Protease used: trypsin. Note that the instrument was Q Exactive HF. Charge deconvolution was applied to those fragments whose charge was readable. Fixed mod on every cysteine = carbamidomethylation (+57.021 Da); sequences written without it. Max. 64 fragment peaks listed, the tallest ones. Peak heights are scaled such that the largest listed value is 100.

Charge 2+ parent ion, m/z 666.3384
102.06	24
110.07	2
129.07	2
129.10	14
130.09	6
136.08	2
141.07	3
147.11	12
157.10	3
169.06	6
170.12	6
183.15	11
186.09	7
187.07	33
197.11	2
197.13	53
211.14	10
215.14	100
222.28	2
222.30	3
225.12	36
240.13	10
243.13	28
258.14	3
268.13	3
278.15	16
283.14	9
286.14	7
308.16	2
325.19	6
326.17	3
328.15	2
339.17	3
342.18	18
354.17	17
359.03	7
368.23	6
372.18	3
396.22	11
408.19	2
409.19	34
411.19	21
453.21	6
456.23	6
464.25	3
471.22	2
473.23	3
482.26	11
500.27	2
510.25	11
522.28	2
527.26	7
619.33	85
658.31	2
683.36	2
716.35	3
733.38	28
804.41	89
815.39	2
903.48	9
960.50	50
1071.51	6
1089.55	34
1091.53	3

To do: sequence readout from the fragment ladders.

Precursor record: m/z 666.3384 | charge 2+ | neutral mass 1330.662 Da.

For the y series, read from the C-terminus and start from water plus a proton (19.018):
y1 147.11: +128.09 = K
y2 278.15: +131.04 = M
y3 409.19: +131.04 = M
y4 522.28: +113.09 = L/I
y5 619.33: +97.05 = P
y6 733.38: +114.05 = N
y7 804.41: +71.03 = A
y8 903.48: +99.07 = V
y9 960.50: +57.02 = G
y10 1089.55: +129.05 = E
Delta mass, final y ion to intact peptide (MH+): 242.12 = a gap that fits E + L/I, or K + N, or N + Q (order open)

In the b series, reading runs from the N-terminus and begins at a proton (1.007):
b2 243.13: +242.12 = a gap that fits E + L/I, or K + N (order open)
b3 372.18: +129.05 = E

Partial sequence: [242.12 Da]EGVANPLMMK. I and L are not distinguished.

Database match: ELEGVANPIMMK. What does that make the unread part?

Gap 242.12 -> EL (242.127)
Calculated mass 1330.662 Da; observed 1330.662 Da.

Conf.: 99%
Assignments: y1 (147.11); y2 (278.15); y3 (409.19); y4 (522.28); y5 (619.33); y6 (733.38); y7 (804.41); y8 (903.48); y9 (960.50); y10 (1089.55); b2 (243.13); b3 (372.18); y1-H2O (129.10); y1-NH3 (130.09); y6-NH3 (716.35); b2-H2O (225.12); b3-H2O (354.17); b4-H2O (411.19); b5-H2O (510.25); a1 (102.06); a2 (215.14); int(GV) (157.10); int(EG-H2O) (169.06); int(PI-CO) (183.15); int(AN) (186.09); int(EG) (187.07); int(PI) (211.14); int(EGV-H2O) (268.13); int(ANP) (283.14); int(EGV) (286.14); int(NPI) (325.19); int(PIM) (342.18); int(ANPI) (396.22); int(NPIM) (456.23); int(PIMM) (473.23)